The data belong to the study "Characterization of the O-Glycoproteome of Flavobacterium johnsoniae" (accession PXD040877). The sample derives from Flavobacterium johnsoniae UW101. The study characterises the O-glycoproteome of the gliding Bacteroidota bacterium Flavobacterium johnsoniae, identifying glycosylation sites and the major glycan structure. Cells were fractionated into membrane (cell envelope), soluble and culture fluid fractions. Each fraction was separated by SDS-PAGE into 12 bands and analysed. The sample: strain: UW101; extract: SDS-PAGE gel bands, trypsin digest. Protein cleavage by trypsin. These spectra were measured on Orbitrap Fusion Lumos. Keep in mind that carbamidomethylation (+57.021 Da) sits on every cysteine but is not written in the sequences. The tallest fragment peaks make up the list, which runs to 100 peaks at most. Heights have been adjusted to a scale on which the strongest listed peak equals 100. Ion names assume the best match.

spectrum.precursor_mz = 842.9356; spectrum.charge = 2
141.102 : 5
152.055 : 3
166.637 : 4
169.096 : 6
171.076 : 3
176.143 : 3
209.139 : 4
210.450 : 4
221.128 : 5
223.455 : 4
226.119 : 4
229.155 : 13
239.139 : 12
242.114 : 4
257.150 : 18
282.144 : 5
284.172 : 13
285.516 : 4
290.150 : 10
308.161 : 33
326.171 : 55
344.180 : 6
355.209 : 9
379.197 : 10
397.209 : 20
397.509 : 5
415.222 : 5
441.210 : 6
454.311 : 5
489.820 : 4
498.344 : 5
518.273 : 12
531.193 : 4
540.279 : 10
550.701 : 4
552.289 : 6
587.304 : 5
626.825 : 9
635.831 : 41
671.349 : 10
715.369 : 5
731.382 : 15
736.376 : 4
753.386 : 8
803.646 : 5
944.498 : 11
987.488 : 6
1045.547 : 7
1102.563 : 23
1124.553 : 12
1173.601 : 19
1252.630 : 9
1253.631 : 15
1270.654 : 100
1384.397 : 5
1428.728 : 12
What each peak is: [(284.172, "y(2)+"), (355.209, "y(3)+"), (518.273, "y(4)+"), (731.382, "y(6)+"), (944.498, "y(8)+"), (1045.547, "y(9)+"), (1102.563, "y(10)+"), (1173.601, "y(11)+"), (587.304, "y(11)++"), (1270.654, "y(12)+"), (635.831, "y(12)++"), (671.349, "y(13)++"), (1428.728, "y(14)+"), (257.150, "b(2)+"), (344.180, "b(3)+"), (415.222, "b(4)+"), (1253.631, "y(12)-NH3+"), (626.825, "y(12)-H2O++"), (239.139, "b(2)-H2O+"), (326.171, "b(3)-H2O+"), (397.209, "b(4)-H2O+"), (229.155, "a(2)+"), (141.102, "AP-CO internal"), (169.096, "AP internal"), (226.119, "PAG internal"), (441.210, "PAGTN internal"), (540.279, "PAGTNV internal")]
Proposed peptide: (+42.01)-LTSAPAGTNVNVYAHK
Chance of being right: 0.90
Mods: acetylation on the N-terminus
Chemical formula: C74H117N21O24
Bonds covered: 11 of 15
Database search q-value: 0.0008
Protein match: PKD domain containing protein (Fjoh_0604, A5FMD4)
Position in protein: 740-755
Organism: Flavobacterium johnsoniae
Observed mass: 1683.857 Da
Residues the ladder does not order: L1-T2, N9-V10, N11-V12, H15-K16